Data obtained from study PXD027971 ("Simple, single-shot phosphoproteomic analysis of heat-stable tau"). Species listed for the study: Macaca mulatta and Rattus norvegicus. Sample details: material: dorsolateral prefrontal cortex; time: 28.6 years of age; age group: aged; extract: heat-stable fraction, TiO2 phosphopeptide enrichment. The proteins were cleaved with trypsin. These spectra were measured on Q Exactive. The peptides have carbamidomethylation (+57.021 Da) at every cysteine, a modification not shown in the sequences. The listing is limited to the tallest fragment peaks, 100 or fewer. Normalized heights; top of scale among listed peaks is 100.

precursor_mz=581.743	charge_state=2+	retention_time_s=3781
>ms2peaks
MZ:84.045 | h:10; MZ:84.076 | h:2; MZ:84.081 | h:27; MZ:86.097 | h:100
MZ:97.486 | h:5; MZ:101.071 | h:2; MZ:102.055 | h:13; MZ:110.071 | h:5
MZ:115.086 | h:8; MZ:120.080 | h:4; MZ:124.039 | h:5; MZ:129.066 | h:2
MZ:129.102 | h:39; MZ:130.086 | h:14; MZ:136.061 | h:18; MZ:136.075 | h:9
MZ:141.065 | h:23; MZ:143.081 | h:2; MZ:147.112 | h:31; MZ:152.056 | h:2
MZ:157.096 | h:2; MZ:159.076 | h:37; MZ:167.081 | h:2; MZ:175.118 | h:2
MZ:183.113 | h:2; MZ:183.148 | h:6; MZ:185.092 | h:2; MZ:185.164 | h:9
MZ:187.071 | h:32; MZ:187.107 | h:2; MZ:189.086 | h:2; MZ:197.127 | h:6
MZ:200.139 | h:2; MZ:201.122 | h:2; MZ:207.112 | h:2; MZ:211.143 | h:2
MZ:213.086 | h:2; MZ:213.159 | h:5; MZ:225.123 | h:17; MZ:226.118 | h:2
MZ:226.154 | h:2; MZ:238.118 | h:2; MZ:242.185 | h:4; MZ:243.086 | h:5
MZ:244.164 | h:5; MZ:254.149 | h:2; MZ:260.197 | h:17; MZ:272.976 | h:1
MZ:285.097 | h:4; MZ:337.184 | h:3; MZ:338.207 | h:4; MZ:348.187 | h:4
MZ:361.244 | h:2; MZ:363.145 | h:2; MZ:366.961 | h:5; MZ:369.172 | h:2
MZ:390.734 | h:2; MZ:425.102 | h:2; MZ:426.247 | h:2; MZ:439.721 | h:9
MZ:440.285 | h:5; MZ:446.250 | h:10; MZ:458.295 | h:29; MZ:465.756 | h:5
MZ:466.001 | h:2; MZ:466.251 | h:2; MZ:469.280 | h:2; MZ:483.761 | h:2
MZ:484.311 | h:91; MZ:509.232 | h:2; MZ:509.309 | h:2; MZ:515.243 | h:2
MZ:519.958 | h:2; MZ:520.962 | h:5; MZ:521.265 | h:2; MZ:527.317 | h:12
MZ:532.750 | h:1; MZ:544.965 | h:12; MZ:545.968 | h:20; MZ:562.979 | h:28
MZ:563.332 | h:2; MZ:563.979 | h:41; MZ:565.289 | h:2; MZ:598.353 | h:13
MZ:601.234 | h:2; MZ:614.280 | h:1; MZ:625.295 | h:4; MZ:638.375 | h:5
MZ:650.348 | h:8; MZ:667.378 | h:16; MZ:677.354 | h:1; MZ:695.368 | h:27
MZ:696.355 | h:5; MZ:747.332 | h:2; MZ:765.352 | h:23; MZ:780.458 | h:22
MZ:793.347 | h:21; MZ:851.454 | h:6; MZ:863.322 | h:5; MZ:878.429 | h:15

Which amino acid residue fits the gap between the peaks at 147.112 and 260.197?
That is a gap of 113.085, so it matches leucine or isoleucine (L/I) (residue mass 113.084).

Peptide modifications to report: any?
Yes, the following: phosphorylation on S4 and phosphorylation on S6.

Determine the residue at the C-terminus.
It is lysine (K).

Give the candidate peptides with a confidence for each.
#1 GELS(+79.97)AS(+79.97)PTLK - firm

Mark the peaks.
{"imm. E-H2O": 84.045, "imm. K-NH3": 84.081, "imm. L/I": 86.097, "imm. E": 102.055, "y1-H2O": 129.102, "y1-NH3": 130.086, "y1": 147.112, "a2": 159.076, "b2": 187.071, "y2-H2O": 242.185, "y2": 260.197, "y3": 361.244, "b4-H3PO4": 369.172, "y8-H3PO4²⁺": 439.721, "y4-H2O": 440.285, "y4": 458.295, "y5-H3PO4": 527.317, "prec-H3PO4²⁺": 532.750, "y6-H3PO4": 598.353, "y5": 625.295, "y7-H3PO4": 765.352, "y7": 863.322, "y8-H3PO4": 878.429}

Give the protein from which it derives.
Spt5 C-terminal domain-containing protein (EGK_12403, G7NP51, Macaca mulatta), residues 1119 to 1128 (not unique: other genes encoding it, 1).

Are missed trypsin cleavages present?
No missed cleavages.

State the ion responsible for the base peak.
m/z 86.097 is due to imm. L/I, that is, the immonium ion of leucine or isoleucine.

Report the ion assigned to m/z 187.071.
The signal at m/z 187.071 is annotated b2: the first 2 residues (GE), charge 1+.